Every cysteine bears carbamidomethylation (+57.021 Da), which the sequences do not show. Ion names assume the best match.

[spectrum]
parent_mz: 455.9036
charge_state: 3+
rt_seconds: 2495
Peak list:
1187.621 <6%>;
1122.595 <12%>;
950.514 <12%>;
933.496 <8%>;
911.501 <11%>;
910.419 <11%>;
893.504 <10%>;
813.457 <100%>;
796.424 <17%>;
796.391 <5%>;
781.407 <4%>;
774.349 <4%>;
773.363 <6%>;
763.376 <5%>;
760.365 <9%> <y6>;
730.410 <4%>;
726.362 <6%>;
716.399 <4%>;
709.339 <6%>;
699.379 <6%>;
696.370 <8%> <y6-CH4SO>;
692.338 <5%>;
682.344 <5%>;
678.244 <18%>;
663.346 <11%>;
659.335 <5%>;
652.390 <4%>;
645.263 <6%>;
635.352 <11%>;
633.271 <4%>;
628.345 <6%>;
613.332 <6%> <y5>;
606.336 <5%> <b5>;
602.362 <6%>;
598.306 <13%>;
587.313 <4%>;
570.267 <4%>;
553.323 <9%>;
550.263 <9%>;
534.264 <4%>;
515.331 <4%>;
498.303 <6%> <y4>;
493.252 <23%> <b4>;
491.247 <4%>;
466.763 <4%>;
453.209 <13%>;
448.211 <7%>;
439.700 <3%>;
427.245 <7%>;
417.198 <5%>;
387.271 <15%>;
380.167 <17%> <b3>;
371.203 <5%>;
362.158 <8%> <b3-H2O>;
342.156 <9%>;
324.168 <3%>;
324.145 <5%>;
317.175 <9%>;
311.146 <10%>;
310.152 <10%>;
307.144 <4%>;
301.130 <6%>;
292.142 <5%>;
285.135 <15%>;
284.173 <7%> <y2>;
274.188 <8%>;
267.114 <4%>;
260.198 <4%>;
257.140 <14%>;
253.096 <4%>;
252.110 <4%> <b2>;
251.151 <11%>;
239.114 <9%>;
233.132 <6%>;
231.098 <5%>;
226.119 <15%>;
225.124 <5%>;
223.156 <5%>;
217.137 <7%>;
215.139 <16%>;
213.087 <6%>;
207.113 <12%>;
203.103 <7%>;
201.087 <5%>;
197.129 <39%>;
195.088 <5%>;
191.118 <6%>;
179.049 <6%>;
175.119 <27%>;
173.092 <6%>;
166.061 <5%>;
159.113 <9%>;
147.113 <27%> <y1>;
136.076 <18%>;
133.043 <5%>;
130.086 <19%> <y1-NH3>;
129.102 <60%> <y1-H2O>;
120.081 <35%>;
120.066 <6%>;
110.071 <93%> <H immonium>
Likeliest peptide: HNQIIM[+15.9949]DTLHK, good
Modified residues: oxidation on M6; Error: +1.4 ppm; Explained intensity: 26%; Backbone bonds with an ion: 8 of 10; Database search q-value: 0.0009; Residues whose order the peaks leave open: H1-N2, T8-L9

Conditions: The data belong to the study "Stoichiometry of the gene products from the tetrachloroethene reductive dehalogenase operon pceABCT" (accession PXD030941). Peptides were generated by digestion with trypsin. Measured on Orbitrap Exploris 480.